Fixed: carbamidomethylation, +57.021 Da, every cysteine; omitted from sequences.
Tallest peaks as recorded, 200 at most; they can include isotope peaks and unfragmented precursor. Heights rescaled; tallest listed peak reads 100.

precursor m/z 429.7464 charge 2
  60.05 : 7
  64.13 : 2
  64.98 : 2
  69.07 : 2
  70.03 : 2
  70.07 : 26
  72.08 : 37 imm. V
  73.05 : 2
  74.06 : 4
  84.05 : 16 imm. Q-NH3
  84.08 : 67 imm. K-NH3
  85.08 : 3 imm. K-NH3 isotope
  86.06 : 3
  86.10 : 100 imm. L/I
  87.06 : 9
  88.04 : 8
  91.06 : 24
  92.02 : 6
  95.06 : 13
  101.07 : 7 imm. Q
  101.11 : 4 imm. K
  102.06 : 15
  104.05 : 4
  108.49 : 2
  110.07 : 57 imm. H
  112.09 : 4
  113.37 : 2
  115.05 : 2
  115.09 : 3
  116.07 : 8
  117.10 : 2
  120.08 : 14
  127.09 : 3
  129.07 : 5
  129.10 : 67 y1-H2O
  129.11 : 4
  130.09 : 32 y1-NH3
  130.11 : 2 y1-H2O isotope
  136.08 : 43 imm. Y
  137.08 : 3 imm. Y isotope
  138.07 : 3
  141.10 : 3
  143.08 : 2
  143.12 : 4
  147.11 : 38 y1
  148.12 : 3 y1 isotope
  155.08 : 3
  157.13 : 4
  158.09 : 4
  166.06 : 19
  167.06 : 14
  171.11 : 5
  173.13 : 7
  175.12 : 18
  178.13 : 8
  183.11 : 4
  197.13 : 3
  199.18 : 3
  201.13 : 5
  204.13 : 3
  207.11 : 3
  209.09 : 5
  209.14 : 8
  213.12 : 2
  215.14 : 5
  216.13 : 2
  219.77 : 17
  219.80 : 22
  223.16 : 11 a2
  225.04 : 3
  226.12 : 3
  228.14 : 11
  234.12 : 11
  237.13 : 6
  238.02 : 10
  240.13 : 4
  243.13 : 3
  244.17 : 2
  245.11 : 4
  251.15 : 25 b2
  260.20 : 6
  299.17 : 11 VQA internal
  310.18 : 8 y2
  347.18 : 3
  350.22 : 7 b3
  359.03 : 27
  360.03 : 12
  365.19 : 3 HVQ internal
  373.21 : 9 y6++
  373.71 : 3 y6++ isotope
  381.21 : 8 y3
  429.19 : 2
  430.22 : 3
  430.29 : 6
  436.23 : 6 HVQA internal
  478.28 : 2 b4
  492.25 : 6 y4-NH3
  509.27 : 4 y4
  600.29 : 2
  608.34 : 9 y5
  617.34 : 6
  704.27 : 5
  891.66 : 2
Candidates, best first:
  LHVQAYK - 0.99
Modified residues: none
Elemental formula: C40H63N11O10
Intensity explained: 55%
Cleavages seen: 6 of 6
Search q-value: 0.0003
Taxon: Plasmodium falciparum
Stretches of unproven order: none

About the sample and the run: Species sampled: Plasmodium falciparum 3D7. Sample conditions: genotype: episomal PfRbx1-myc expression; treatment: Myc-Trap immunoprecipitation; extract: anti-Myc immunoprecipitate eluate. Proteins were digested with trypsin. Note that the data were acquired on Q Exactive HF with HCD fragmentation.